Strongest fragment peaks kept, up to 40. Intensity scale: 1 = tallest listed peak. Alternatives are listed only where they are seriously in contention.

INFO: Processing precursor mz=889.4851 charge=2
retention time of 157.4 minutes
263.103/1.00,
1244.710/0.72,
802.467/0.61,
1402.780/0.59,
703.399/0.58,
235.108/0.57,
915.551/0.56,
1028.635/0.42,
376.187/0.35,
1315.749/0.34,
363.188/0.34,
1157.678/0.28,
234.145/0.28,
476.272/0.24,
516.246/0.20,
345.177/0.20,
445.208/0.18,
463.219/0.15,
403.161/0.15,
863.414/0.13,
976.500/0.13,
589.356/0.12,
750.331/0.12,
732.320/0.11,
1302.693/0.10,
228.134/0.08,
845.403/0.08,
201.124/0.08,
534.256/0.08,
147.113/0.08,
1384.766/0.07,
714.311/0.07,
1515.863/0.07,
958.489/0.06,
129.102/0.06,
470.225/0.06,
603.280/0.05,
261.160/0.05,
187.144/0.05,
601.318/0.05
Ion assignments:
  147.113 y1
  234.145 y2
  363.188 y3
  476.272 y4
  589.356 y5
  703.399 y6
  802.467 y7
  915.551 y8
  1028.635 y9
  1157.678 y10
  1244.710 y11
  1315.749 y12
  1402.780 y13
  1515.863 y14
  263.103 b2
  376.187 b3
  463.219 b4
  534.256 b5
  750.331 b7
  863.414 b8
  976.500 b9
  1302.693 b12
  129.102 y1-H2O
  345.177 y3-H2O
  1384.766 y13-H2O
  445.208 b4-H2O
  516.246 b5-H2O
  603.280 b6-H2O
  732.320 b7-H2O
  845.403 b8-H2O
  958.489 b9-H2O
  235.108 a2
  201.124 int(LS)
  228.134 int(NL)
  261.160 int(FL)
First choice: DFLSASELLVNLLESK - 0.99
Formula: C80H132N18O27
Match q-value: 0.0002
Precursor neutral mass: 1776.956 Da
Stretches of unproven order: D1-F2

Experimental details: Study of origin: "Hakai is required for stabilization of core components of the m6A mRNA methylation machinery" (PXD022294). Organism of origin: Drosophila melanogaster. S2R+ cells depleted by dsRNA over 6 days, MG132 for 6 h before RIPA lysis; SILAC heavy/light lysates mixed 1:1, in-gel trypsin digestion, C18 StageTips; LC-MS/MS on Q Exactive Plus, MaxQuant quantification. Conditions of this sample: strain: S2R+; material: cells; silac mix: Hakai knockdown (heavy) vs lacZ control knockdown (light), forward. The peptides come from proteins digested with trypsin. The measurements used Q Exactive Plus as the mass spectrometer and HCD for fragmentation.